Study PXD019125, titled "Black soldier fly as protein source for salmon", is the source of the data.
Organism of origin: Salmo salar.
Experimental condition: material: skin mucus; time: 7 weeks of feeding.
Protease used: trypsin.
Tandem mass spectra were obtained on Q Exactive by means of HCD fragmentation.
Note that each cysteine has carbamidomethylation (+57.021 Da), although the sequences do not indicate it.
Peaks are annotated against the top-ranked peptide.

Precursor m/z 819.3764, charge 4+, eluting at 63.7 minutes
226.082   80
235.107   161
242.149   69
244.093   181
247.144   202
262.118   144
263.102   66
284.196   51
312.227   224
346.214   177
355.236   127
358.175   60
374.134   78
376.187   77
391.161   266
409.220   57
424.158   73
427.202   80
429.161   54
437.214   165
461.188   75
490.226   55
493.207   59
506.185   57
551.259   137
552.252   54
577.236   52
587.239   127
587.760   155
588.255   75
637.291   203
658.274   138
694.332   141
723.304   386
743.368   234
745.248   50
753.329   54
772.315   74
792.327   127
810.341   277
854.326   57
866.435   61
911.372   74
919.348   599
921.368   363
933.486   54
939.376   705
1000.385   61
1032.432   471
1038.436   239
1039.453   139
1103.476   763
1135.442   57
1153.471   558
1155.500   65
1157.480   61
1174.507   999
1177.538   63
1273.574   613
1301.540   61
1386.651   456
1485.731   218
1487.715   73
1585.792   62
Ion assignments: 427.20 (y3 +HDR), 587.24 (y4 +C), 658.27 (y5 +A), 919.35 (y7 +TC), 1032.43 (y8 +L), 1103.48 (y9 +A), 1174.51 (y10 +A), 587.76 (y10++), 1273.57 (y11 +V), 637.29 (y11++), 1386.65 (y12 +L), 1485.73 (y13 +V), 743.37 (y13++), 866.44 (y15++ +FV), 437.21 (b4), 551.26 (b5 +N), 723.30 (b7 +GD), 810.34 (b8 +S), 939.38 (b9 +E), 1038.44 (b10 +V), 1153.47 (b11 +D), 577.24 (b11++), 772.32 (b14++ +FNE), 1157.48 (y10-NH3), 792.33 (b8-H2O), 921.37 (b9-H2O), 461.19 (b9-H2O++), 409.22 (a4), 226.08 (int. NE-H2O), 235.11 (int. DF-CO), 242.15 (int. VAA), 244.09 (int. NE), 247.14 (int. FV), 262.12 (int. FN), 263.10 (int. DF), 284.20 (int. LVA), 312.23 (int. VVL), 346.21 (int. FVV), 355.24 (int. LVAA), 358.18 (int. EFV-H2O), 376.19 (int. EFV), 391.16 (int. FNE), 424.16 (int. DHNG), 490.23 (int. NEFV), 506.19 (int. DFNE)
Rank 1: ALDHNGDSEVDFNEFVVLVAALTCACHDR
Confidence in the match: very strong
Modifications: only the fixed ones; Share of listed intensity explained: 89%; Bonds covered: 18 of 28; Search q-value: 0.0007; Protein match: Protein S100-P (LOC106608552, A0A1S3SCC1); Residues: 60-88; Observed mass: 3273.476 Da; Order taken from the database: A1-H4, G6-D7, F12-E14, F15-V16, T23-C24, H27-R29